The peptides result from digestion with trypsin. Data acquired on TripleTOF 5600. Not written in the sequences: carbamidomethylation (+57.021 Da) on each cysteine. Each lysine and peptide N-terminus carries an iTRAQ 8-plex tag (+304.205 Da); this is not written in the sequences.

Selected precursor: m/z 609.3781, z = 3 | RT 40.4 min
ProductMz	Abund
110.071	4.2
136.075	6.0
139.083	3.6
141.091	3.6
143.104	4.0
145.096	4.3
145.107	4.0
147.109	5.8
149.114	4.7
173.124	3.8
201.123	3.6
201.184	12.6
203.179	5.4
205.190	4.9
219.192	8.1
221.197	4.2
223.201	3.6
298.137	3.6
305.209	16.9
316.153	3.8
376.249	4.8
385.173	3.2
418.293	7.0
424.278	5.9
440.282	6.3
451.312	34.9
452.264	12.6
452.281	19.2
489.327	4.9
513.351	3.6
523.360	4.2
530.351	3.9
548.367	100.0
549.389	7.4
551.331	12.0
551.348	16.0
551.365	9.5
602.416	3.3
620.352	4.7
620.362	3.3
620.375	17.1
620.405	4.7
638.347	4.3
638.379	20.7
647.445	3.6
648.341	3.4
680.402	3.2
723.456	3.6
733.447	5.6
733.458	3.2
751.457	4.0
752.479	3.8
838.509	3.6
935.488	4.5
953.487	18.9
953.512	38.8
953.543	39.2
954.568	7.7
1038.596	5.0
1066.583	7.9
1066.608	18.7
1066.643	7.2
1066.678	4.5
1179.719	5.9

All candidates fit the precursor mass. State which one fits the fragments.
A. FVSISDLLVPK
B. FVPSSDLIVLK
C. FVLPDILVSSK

Chosen: A (FVSISDLLVPK).

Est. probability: 99%
Ions assigned:
201.123,internal SI
305.209,cleaved tag
424.278,a1
451.312,y1
452.281,b1
523.360,a2
548.367,y2
551.348,b2
620.375,b3-H2O
638.379,b3
647.445,y3
733.458,b4-H2O
751.457,b4
838.509,b5
953.512,b6
1066.608,b7